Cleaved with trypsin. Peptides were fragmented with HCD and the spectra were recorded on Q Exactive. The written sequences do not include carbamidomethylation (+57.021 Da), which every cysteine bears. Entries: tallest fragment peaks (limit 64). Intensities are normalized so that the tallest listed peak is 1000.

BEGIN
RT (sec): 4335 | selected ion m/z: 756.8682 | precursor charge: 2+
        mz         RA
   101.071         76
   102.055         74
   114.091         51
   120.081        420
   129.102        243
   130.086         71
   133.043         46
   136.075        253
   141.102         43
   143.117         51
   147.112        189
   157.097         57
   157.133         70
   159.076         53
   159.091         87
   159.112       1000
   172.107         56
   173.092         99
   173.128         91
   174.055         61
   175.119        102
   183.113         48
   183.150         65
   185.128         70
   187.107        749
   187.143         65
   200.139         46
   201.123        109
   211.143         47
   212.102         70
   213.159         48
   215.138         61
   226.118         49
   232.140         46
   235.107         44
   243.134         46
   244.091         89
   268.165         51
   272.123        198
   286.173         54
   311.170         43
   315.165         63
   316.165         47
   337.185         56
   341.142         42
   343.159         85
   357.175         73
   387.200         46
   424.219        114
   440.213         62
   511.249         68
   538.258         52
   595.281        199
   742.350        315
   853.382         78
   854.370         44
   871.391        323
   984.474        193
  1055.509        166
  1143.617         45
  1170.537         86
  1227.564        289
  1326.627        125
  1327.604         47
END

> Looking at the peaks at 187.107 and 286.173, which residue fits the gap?
A difference of 99.066 is observed; it matches valine (V), residue mass 99.068.

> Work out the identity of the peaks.
159.112 is a2; 187.107 is b2; 120.081 is imm F; 871.391 is y7; 742.350 is y6; 1227.564 is y11; 129.102 is y1-H2O; 595.281 is y5; 272.123 is int. VGD; 984.474 is y8; 147.112 is y1; 1055.509 is y9; 1326.627 is y12; 424.219 is y3; 244.091 is int. GDA; 159.091 is imm W; 1170.537 is y10; 343.159 is int. VGDA; 853.382 is y7-H2O; 102.055 is imm E; 357.175 is int. GDAL; 130.086 is y1-NH3; 157.133 is int. AL-CO; 185.128 is int. AL; 511.249 is b6-H2O; 440.213 is b5-H2O; 215.138 is int. LE-CO; 157.097 is int. VG; 337.185 is y2; 286.173 is b3; 538.258 is y4; 268.165 is b3-H2O; 243.134 is int. LE; 854.370 is y7-NH3

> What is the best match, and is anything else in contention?
SVVGDALEFGNSW[Trp->Kynurenin]K, 0.90